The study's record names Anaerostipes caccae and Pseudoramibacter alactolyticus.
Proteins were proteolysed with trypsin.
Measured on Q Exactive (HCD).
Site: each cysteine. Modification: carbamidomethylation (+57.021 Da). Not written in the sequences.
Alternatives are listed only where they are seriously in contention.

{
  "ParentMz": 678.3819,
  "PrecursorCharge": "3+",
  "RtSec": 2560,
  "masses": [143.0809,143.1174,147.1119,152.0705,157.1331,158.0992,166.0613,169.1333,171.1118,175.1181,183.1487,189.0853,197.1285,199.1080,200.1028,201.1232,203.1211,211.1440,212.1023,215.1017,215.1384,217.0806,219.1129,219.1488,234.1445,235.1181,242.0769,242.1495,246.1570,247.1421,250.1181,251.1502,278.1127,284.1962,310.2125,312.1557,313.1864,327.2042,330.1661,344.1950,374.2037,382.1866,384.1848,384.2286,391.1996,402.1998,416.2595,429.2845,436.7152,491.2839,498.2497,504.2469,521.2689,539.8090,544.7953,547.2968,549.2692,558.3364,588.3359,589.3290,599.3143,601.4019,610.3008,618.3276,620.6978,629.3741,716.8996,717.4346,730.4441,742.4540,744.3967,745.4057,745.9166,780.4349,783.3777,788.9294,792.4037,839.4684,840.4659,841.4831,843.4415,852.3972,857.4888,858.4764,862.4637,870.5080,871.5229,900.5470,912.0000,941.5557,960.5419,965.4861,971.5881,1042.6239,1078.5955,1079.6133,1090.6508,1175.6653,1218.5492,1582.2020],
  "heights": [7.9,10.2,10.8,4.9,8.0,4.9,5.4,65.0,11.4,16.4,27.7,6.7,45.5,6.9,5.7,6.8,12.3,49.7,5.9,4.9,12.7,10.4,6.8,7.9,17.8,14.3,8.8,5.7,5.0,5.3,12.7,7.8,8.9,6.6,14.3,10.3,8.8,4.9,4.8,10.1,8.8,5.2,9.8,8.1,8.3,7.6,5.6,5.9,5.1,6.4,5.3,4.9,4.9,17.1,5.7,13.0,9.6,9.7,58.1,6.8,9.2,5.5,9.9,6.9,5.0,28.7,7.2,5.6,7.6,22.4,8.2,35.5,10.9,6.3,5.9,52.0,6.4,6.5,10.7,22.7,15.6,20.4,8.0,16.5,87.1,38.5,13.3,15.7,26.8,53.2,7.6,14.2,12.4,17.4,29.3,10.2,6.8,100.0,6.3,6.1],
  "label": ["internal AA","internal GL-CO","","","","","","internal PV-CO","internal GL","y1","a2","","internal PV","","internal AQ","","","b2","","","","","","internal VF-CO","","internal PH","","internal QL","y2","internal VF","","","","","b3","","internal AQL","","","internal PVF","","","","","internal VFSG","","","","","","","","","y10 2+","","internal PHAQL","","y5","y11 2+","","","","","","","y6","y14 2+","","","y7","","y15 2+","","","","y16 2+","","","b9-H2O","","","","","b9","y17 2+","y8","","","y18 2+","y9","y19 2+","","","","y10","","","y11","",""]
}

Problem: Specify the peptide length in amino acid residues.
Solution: 20 residues in total.

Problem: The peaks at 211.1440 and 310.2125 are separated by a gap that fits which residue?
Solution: The residue matching the gap of 99.0685 is valine (V), residue mass 99.0684.

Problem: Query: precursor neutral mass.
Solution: 2032.124 Da = 3 × (m/z − 1.00728).

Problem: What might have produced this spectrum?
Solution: LPVFSGSGLPHAQLAAQIAR (0.99)

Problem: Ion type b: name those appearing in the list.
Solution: b2, b3 and b9.